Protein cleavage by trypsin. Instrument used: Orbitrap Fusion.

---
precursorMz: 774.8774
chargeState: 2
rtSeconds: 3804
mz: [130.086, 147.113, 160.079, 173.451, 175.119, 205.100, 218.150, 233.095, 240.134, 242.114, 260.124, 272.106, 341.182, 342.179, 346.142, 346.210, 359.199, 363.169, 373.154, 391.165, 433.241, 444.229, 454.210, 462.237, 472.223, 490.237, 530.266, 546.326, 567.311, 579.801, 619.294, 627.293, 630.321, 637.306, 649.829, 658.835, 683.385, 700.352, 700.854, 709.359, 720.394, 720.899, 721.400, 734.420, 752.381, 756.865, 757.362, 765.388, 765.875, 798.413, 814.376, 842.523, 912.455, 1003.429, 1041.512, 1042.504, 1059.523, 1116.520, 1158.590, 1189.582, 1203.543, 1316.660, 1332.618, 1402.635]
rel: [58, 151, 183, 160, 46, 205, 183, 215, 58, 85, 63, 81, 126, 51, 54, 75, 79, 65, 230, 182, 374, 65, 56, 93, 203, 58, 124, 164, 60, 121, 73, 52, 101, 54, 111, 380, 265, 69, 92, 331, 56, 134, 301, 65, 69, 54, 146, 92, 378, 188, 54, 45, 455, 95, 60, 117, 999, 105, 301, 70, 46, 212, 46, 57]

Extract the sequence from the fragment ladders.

With m/z 774.8774 and charge 2+, the precursor has a neutral mass of 1547.740 Da.

y ladder from the C-terminus, baseline water + proton = 19.018:
y1 147.113: +128.095 = K
y2 218.150: +71.037 = A
y3 346.210: +128.060 = Q
y4 433.241: +87.031 = S
y5 546.326: +113.085 = L/I
y6 683.385: +137.059 = H
y7 798.413: +115.028 = D
y8 912.455: +114.042 = N
y9 1059.523: +147.068 = F
y10 1158.590: +99.067 = V
y12 1316.660: +158.070 = possibly A + S, or G + T
Step from the last y ion to MH+: 232.09 = possibly M + T

b ladder as read from the N-terminus, with a proton (1.007) as the base:
b2 233.095: +232.088 = possibly M + T
b4 391.165: +158.070 = possibly A + S, or G + T
b5 490.237: +99.072 = V
b6 637.306: +147.069 = F
b? 1003.429: +366.123 = an open gap
b? 1116.520: +113.091 = L/I
b? 1203.543: +87.023 = S
b? 1402.635: +199.092 = possibly A + Q
Subtract the last b ion from the whole peptide (MH+, less water): 128.10 = K

Result: (232.088 Da)(158.070 Da)VFNDHLSQAK, incomplete where a mass is shown. L stands for leucine or isoleucine, which have the same mass.

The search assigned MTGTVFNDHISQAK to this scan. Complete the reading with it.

Gap 232.088 -> MT (232.088)
Gap 158.070 -> GT (158.069)
Peptide mass: 1547.740 Da (calculated).

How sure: 99%
Fragment annotation:
130.086 y1-NH3+
147.113 y1+
205.100 a2+
218.150 y2+
233.095 b2+
242.114 int. TGT-H2O
260.124 int. TGT
272.106 b3-H2O+
346.210 y3+
363.169 a4+
373.154 b4-H2O+
391.165 b4+
433.241 y4+
462.237 a5+
472.223 b5-H2O+
490.237 b5+
530.266 y9++
546.326 y5+
579.801 y10++
619.294 b6-H2O+
630.321 y11++
637.306 b6+
649.829 y12-H2O++
658.835 y12++
683.385 y6+
700.352 y13-H2O++
700.854 y13-H2O++ 13C
709.359 y13++
765.875 p-H2O++
798.413 y7+
912.455 y8+
1003.429 b9+
1041.512 y9-H2O+
1042.504 y9-NH3+
1059.523 y9+
1116.520 b10+
1158.590 y10+
1203.543 b11+
1316.660 y12+
1402.635 b13+